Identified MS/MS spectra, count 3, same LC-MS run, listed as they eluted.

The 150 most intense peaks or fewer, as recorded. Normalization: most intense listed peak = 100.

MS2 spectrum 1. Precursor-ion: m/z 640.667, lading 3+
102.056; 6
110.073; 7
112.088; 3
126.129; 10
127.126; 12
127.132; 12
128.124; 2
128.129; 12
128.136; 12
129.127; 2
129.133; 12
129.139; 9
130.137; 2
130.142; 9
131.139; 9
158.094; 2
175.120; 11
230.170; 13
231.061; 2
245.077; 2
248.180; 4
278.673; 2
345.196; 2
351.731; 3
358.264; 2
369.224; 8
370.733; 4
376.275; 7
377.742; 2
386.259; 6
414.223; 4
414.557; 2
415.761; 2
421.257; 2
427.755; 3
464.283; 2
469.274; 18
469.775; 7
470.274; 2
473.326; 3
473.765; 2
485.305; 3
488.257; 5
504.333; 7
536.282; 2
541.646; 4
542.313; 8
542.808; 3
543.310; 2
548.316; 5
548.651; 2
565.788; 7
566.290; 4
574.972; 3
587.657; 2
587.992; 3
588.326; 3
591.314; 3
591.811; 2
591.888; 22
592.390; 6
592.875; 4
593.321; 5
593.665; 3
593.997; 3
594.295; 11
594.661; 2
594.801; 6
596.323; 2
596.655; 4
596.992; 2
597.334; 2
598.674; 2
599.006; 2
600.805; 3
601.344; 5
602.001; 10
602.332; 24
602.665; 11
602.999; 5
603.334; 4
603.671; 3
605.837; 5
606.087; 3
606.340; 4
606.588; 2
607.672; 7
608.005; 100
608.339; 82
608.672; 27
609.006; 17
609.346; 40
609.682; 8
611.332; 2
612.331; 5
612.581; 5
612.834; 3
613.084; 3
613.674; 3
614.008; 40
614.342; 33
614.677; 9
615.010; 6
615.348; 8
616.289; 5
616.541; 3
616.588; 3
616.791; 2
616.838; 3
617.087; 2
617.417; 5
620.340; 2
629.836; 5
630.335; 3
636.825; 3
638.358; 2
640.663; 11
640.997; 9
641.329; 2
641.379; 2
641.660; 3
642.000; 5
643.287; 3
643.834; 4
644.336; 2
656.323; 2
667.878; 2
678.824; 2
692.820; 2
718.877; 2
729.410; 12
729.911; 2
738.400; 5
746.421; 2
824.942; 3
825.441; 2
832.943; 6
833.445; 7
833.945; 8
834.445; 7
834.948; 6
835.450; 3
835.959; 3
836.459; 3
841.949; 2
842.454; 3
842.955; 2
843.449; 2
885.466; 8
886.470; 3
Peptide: [+229.1629]-GVPTRNT[+79.9663]FHLGQQR
Estimated probability: 95%
PTMs: a TMT 6/10/11-plex tag on the N-terminus and phosphorylation on T7 | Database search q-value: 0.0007
Explained peaks: 175.120 -> y1, 488.257 -> y4, 601.344 -> y5, 738.400 -> y6, 885.466 -> y7, 386.259 -> b2, 370.733 -> b5^2+, 427.755 -> b6^2+, 158.094 -> y1-NH3, 718.877 -> y12-H3PO4^2+, 469.274 -> b7-H3PO4^2+, 542.808 -> b8-H3PO4^2+, 611.332 -> b9-H3PO4^2+, 667.878 -> b10-H3PO4^2+, 358.264 -> a2, 608.005 -> precursor-H3PO4^3+, 640.663 -> precursor^3+, 110.073 -> H immonium, 112.088 -> R-NH3 immonium, 230.170 -> intact tag, 126.129 -> tag reporter, 127.126 -> tag reporter, 127.132 -> tag reporter, 128.124 -> tag reporter, 128.129 -> tag reporter, 128.136 -> tag reporter, 129.127 -> tag reporter, 129.133 -> tag reporter, 129.139 -> tag reporter, 130.137 -> tag reporter, 130.142 -> tag reporter, 131.139 -> tag reporter, 469.775 -> b7-H3PO4^2+ isotope, 470.274 -> b7-H3PO4^2+ 2nd isotope, 543.310 -> b8-H3PO4^2+ isotope, 608.339 -> precursor-H3PO4^3+ isotope, 608.672 -> precursor-H3PO4^3+ 2nd isotope, 609.006 -> precursor-H3PO4^3+ 3rd isotope, 640.997 -> precursor^3+ isotope, 641.329 -> precursor^3+ 2nd isotope, 641.660 -> precursor^3+ 3rd isotope, 886.470 -> y7 isotope

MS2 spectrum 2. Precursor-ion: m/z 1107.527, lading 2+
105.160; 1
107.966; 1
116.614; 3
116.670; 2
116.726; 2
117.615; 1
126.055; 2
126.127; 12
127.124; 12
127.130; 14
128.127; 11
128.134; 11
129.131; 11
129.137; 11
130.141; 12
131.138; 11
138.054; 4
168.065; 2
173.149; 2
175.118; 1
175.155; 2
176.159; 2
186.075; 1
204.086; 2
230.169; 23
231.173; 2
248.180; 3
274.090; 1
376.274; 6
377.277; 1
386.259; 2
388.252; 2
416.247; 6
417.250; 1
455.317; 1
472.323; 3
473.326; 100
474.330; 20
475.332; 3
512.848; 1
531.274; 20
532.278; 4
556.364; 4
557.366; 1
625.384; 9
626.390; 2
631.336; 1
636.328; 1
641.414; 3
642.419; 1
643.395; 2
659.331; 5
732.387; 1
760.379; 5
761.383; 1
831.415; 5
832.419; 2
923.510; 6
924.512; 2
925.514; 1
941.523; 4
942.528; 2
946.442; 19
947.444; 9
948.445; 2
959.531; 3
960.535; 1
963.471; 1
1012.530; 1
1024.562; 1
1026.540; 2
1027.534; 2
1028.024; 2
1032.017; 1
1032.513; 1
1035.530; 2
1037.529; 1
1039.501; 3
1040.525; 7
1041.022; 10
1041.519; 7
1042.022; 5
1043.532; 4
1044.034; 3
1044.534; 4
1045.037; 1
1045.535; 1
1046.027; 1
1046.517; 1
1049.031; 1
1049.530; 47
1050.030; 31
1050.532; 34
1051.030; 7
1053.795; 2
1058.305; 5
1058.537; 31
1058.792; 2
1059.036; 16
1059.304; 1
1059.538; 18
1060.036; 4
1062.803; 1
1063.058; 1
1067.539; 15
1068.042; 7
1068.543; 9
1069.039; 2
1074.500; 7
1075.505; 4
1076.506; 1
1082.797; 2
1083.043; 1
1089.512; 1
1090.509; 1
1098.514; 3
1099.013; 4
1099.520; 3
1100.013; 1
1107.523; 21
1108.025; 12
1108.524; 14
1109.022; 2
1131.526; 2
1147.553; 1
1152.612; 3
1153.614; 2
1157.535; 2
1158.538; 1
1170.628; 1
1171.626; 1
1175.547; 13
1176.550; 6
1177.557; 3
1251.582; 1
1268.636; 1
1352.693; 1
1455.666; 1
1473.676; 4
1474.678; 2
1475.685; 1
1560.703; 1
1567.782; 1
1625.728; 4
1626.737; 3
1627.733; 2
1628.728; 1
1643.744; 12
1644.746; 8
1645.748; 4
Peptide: [+229.1629]-WDQTADQTPSNST[+79.9663]PK[+229.1629]
Estimated probability: 99%
PTMs: a TMT 6/10/11-plex tag on the N-terminus, phosphorylation on T13 and a TMT 6/10/11-plex tag on K15 | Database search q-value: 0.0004
Explained peaks: 376.274 -> y1, 473.326 -> y2, 1039.501 -> y7, 416.247 -> b1, 531.274 -> b2, 659.331 -> b3, 760.379 -> b4, 831.415 -> b5, 946.442 -> b6, 1074.500 -> b7, 1175.547 -> b8, 1473.676 -> b11, 1560.703 -> b12, 455.317 -> y2-H2O, 556.364 -> y3-H3PO4, 636.328 -> y3-H2O, 643.395 -> y4-H3PO4, 941.523 -> y7-H3PO4, 1170.628 -> y9-H3PO4, 1251.582 -> y9-NH3, 1157.535 -> b8-H2O, 1455.666 -> b11-H2O, 1643.744 -> b13-H3PO4, 388.252 -> a1, 631.336 -> a3, 732.387 -> a4, 1147.553 -> a8, 1058.537 -> precursor-H3PO4^2+, 1098.514 -> precursor-H2O^2+, 1107.523 -> precursor^2+, 230.169 -> intact tag, 126.127 -> tag reporter, 127.124 -> tag reporter, 127.130 -> tag reporter, 128.127 -> tag reporter, 128.134 -> tag reporter, 129.131 -> tag reporter, 129.137 -> tag reporter, 130.141 -> tag reporter, 131.138 -> tag reporter, 231.173 -> intact tag isotope, 377.277 -> y1 isotope, 417.250 -> b1 isotope, 474.330 -> y2 isotope, 475.332 -> y2 2nd isotope, 532.278 -> b2 isotope, 557.366 -> y3-H3PO4 isotope, 761.383 -> b4 isotope, 832.419 -> b5 isotope, 942.528 -> y7-H3PO4 isotope, 947.444 -> b6 isotope, 948.445 -> b6 2nd isotope, 1059.036 -> precursor-H3PO4^2+ isotope, 1059.538 -> precursor-H3PO4^2+ 2nd isotope, 1060.036 -> precursor-H3PO4^2+ 3rd isotope, 1075.505 -> b7 isotope, 1076.506 -> b7 2nd isotope, 1099.013 -> precursor-H2O^2+ isotope, 1099.520 -> precursor-H2O^2+ 2nd isotope, 1100.013 -> precursor-H2O^2+ 3rd isotope, 1108.025 -> precursor^2+ isotope, 1108.524 -> precursor^2+ 2nd isotope, 1109.022 -> precursor^2+ 3rd isotope, 1158.538 -> b8-H2O isotope, 1171.626 -> y9-H3PO4 isotope, 1176.550 -> b8 isotope, 1177.557 -> b8 2nd isotope, 1474.678 -> b11 isotope, 1475.685 -> b11 2nd isotope, 1644.746 -> b13-H3PO4 isotope, 1645.748 -> b13-H3PO4 2nd isotope

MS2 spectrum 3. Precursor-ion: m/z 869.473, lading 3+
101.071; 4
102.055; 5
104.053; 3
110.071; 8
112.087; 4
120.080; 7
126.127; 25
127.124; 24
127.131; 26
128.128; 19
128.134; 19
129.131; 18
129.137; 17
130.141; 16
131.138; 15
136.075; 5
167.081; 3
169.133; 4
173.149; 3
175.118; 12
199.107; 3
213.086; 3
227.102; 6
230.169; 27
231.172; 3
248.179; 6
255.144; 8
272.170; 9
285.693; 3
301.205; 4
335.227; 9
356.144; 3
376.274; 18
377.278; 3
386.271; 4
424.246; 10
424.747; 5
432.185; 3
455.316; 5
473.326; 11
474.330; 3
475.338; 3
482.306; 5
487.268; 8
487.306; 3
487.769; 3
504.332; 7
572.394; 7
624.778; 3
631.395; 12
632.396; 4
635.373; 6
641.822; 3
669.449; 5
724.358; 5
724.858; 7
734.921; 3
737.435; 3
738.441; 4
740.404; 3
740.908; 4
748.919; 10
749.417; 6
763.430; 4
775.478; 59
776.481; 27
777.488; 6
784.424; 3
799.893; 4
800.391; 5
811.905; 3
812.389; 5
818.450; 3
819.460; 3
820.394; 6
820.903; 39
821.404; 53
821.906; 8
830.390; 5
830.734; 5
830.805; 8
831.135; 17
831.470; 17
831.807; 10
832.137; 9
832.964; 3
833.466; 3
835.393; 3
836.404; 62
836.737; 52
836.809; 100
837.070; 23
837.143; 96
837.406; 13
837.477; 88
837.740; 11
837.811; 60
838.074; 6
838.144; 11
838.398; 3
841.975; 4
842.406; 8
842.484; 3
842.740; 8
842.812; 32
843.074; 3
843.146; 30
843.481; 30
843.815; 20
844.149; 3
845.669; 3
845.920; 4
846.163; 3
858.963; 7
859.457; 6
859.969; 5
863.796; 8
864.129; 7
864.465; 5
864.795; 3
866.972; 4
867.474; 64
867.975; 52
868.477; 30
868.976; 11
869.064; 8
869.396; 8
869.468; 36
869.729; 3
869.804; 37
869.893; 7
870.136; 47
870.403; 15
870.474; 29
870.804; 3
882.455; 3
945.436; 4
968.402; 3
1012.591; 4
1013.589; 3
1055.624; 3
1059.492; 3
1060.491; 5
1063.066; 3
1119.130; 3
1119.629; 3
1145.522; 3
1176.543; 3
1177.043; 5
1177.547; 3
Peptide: [+229.1629]-RLEVEQENLRPAS[+79.9663]PPVPLPR
Estimated probability: 90%
PTMs: a TMT 6/10/11-plex tag on the N-terminus and phosphorylation on S13 | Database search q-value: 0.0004
Explained peaks: 175.118 -> y1, 272.170 -> y2, 482.306 -> y4, 775.478 -> y7, 386.271 -> b1, 748.919 -> b10^2+, 832.964 -> b12^2+, 255.144 -> y2-NH3, 1012.591 -> y10-H3PO4, 740.404 -> b10-NH3^2+, 867.474 -> b13-H3PO4^2+, 1119.130 -> b18-H3PO4^2+, 836.809 -> precursor-H3PO4^3+, 863.796 -> precursor-NH3^3+, 869.468 -> precursor^3+, 101.071 -> Q immonium, 102.055 -> E immonium, 112.087 -> R-NH3 immonium, 230.169 -> intact tag, 126.127 -> tag reporter, 127.124 -> tag reporter, 127.131 -> tag reporter, 128.128 -> tag reporter, 128.134 -> tag reporter, 129.131 -> tag reporter, 129.137 -> tag reporter, 130.141 -> tag reporter, 131.138 -> tag reporter, 231.172 -> intact tag isotope, 740.908 -> b10-NH3^2+ isotope, 749.417 -> b10^2+ isotope, 776.481 -> y7 isotope, 777.488 -> y7 2nd isotope, 833.466 -> b12^2+ isotope, 837.143 -> precursor-H3PO4^3+ isotope, 837.477 -> precursor-H3PO4^3+ 2nd isotope, 837.811 -> precursor-H3PO4^3+ 3rd isotope, 864.129 -> precursor-NH3^3+ isotope, 864.465 -> precursor-NH3^3+ 2nd isotope, 864.795 -> precursor-NH3^3+ 3rd isotope, 867.975 -> b13-H3PO4^2+ isotope, 868.477 -> b13-H3PO4^2+ 2nd isotope, 868.976 -> b13-H3PO4^2+ 3rd isotope, 869.804 -> precursor^3+ isotope, 870.136 -> precursor^3+ 2nd isotope, 870.474 -> precursor^3+ 3rd isotope, 1013.589 -> y10-H3PO4 isotope, 1119.629 -> b18-H3PO4^2+ isotope

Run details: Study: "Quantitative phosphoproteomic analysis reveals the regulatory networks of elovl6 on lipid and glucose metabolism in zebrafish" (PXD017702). The sample under study is from Danio rerio. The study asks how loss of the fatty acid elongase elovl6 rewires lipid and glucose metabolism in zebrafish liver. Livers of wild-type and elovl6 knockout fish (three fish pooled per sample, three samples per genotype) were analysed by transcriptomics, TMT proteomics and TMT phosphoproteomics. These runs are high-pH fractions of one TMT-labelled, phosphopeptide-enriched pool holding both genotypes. Recorded for this sample: material: liver; extract: IMAC phosphopeptide enrichment; tmt mix: wild type and elovl6 knockout livers. enzyme=trypsin. Recorded with HCD fragmentation (instrument: Q Exactive Plus).